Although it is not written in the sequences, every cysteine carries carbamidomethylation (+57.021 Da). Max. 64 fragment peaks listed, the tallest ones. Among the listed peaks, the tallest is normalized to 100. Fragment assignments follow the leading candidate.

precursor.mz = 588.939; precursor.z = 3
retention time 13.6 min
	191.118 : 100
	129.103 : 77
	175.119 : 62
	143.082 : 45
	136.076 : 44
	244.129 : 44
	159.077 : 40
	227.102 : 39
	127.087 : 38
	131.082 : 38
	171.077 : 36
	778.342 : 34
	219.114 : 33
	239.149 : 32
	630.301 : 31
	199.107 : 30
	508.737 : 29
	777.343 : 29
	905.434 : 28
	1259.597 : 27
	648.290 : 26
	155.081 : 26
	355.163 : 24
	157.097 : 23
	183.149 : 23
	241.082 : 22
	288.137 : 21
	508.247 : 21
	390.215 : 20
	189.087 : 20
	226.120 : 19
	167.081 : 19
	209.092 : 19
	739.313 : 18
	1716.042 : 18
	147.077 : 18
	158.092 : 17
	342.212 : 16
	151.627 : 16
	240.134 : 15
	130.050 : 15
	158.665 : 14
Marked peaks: 175.119 is y1; 390.215 is y3; 648.290 is y5; 777.343 is y6; 905.434 is y7; 1259.597 is y10; 630.301 is y10 2+; 219.114 is b2; 158.092 is y1-NH3; 508.247 is y8-H2O 2+; 508.737 is y8-NH3 2+; 288.137 is b3-H2O; 191.118 is a2; 355.163 is PEQ internal
Best match: FASAEPEQKEEESQR
P(correct): 99%
Next best: none in contention
Chemical formula: C73H113N21O30; Theoretical neutral mass: 1763.7962 Da; Intensity explained: 37%; Observed mass: 1763.795 Da; Specificity: one end was not made by the enzyme; Residues the ladder does not order: F1-A2, S3-E5, P6-Q8, S13-Q14

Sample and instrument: For digestion, trypsin was used. Fragmented using HCD.